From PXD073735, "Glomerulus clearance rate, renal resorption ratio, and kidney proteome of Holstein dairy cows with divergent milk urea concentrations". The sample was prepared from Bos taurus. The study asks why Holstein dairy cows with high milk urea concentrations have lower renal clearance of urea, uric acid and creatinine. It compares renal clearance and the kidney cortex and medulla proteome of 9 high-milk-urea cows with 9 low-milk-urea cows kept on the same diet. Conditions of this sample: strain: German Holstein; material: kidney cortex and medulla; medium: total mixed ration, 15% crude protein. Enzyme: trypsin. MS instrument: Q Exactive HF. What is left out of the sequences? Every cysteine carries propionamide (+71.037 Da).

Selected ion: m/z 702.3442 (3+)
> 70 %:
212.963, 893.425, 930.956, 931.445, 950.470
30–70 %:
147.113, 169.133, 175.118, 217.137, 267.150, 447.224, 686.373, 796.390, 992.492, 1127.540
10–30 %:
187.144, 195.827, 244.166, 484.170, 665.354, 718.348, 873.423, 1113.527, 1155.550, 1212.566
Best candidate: LMFDRTEVYGPMQNYLK
Confidence: confident
Formula: C95H145N23O27S2
Monoisotopic mass: 2104.0122 Da
Share of listed intensity explained: 55%
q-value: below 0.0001
Source protein: Aminopeptidase N (ANPEP, P79098)
Residues: 706-722
Organism: Bos taurus
Order taken from the database: L1-M2, F3-E7, Q13-L16
Peak annotations:
- y1, 147.113
- y5, 665.354
- y6, 796.390
- y7 2+, 447.224
- y8, 950.470
- y9, 1113.527
- y15 2+, 930.956
- b7, 893.425
- b8, 992.492
- b9, 1155.550
- b10, 1212.566
- a2, 217.137